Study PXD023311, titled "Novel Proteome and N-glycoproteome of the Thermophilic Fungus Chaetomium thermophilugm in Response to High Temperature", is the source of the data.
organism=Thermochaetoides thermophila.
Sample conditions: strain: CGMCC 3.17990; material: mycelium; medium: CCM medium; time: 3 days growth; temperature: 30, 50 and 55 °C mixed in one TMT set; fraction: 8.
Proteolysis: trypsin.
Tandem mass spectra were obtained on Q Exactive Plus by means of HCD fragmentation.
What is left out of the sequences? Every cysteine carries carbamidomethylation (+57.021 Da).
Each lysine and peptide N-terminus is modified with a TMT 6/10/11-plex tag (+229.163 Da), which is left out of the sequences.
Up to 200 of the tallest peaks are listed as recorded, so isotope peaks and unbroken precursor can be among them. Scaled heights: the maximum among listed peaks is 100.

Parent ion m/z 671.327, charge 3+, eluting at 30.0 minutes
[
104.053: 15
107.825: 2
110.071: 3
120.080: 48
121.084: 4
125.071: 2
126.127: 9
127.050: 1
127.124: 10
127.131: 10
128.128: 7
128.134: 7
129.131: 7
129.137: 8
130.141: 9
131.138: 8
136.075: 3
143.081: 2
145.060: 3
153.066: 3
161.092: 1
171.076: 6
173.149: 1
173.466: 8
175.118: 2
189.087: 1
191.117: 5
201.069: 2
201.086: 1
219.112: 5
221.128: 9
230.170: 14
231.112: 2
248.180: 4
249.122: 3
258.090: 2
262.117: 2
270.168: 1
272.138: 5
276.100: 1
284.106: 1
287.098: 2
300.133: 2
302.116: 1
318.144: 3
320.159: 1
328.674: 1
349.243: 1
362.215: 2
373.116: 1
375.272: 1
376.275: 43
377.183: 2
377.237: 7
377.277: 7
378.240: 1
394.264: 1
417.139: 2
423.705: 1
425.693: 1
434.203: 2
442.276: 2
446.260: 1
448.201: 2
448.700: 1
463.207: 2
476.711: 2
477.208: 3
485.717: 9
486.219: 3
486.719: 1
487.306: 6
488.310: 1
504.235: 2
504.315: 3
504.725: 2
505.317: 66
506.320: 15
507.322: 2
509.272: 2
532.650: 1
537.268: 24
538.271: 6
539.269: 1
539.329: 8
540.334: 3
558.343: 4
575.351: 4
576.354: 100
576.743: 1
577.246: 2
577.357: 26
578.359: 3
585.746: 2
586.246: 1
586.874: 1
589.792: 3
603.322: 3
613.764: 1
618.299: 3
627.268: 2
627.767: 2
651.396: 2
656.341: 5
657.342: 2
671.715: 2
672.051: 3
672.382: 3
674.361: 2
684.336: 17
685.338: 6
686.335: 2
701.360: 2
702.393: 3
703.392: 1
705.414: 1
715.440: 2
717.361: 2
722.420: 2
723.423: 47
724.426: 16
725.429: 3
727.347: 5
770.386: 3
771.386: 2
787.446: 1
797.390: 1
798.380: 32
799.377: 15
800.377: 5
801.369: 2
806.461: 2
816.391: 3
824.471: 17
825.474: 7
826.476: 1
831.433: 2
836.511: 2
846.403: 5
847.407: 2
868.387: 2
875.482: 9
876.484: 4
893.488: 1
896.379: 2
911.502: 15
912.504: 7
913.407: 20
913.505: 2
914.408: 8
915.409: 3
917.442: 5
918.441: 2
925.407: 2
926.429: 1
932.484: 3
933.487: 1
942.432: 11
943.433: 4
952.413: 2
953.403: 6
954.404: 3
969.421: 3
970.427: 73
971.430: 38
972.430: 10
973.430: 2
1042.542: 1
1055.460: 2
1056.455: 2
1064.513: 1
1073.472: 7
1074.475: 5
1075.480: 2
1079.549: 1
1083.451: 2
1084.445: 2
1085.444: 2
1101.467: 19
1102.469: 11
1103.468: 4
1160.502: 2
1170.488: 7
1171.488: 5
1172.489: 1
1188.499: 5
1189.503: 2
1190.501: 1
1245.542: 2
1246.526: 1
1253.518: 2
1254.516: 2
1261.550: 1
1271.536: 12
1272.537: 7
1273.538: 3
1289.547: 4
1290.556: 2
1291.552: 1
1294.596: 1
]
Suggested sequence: FCFNN(deam)GMSTFAEK (prob. 99%)
Molecular formula: C84[13C]8H136N18[15N]2O26S2; Theoretical neutral mass: 2010.9585 Da; Share of listed intensity explained: 81%; Cleavages seen: 12 of 12; Order not shown by the fragments: none
Identified fragments: 104.053 [Imm-M], 120.080 [Imm-F], 121.084 [Imm-F iso1], 126.127 [tag reporter], 127.124 [tag reporter], 127.131 [tag reporter], 128.128 [tag reporter], 128.134 [tag reporter], 129.131 [tag reporter], 129.137 [tag reporter], 130.141 [tag reporter], 131.138 [tag reporter], 161.092 [int. ST-CO], 171.076 [int. ST-H2O], 189.087 [int. ST], 191.117 [int. FA-CO], 201.086 [int. AE], 219.112 [int. FA], 221.128 [int. TF-CO], 230.170 [cleaved tag], 231.112 [int. TF-H2O], 249.122 [int. TF], 258.090 [int. GMS-H2O], 262.117 [int. FN], 276.100 [int. GMS], 287.098 [int. NN(deam)G], 320.159 [int. TFA], 349.243 [a1+], 362.215 [y4++], 376.275 [y1+], 377.237 [b1+], 377.277 [y1+ iso1], 378.240 [b1+ iso1], 487.306 [y2-H2O+], 488.310 [y2-H2O+ iso1], 505.317 [y2+], 506.320 [y2+ iso1], 507.322 [y2+ iso2], 509.272 [a2+], 537.268 [b2+], 538.271 [b2+ iso1], 539.269 [b2+ iso2], 558.343 [y3-H2O+], 576.354 [y3+], 577.357 [y3+ iso1], 578.359 [y3+ iso2], 656.341 [a3+], 657.342 [a3+ iso1], 684.336 [b3+], 685.338 [b3+ iso1], 686.335 [b3+ iso2], 705.414 [y4-H2O+], 723.423 [y4+], 724.426 [y4+ iso1], 725.429 [y4+ iso2], 770.386 [a4+], 771.386 [a4+ iso1], 798.380 [b4+], 799.377 [b4+ iso1], 800.377 [b4+ iso2], 806.461 [y5-H2O+], 824.471 [y5+], 825.474 [y5+ iso1], 826.476 [y5+ iso2], 893.488 [y6-H2O+], 896.379 [b5-NH3+], 911.502 [y6+], 912.504 [y6+ iso1], 913.407 [b5+], 913.505 [y6+ iso2], 914.408 [b5+ iso1], 915.409 [b5+ iso2], 942.432 [a6+], 943.433 [a6+ iso1], 952.413 [b6-H2O+], 953.403 [b6-NH3+], 954.404 [b6-NH3+ iso1], 970.427 [b6+], 971.430 [b6+ iso1], 972.430 [b6+ iso2], 973.430 [b6+ iso3], 1042.542 [y7+], 1073.472 [a7+], 1074.475 [a7+ iso1], 1075.480 [a7+ iso2], 1083.451 [b7-H2O+], 1084.445 [b7-NH3+], 1085.444 [b7-NH3+ iso1], 1101.467 [b7+], 1102.469 [b7+ iso1], 1103.468 [b7+ iso2], 1160.502 [a8+], 1170.488 [b8-H2O+], 1171.488 [b8-H2O+ iso1], 1172.489 [b8-H2O+ iso2], 1188.499 [b8+], 1189.503 [b8+ iso1], 1190.501 [b8+ iso2], 1261.550 [a9+], 1271.536 [b9-H2O+], 1272.537 [b9-H2O+ iso1], 1273.538 [b9-H2O+ iso2], 1289.547 [b9+], 1290.556 [b9+ iso1], 1291.552 [b9+ iso2]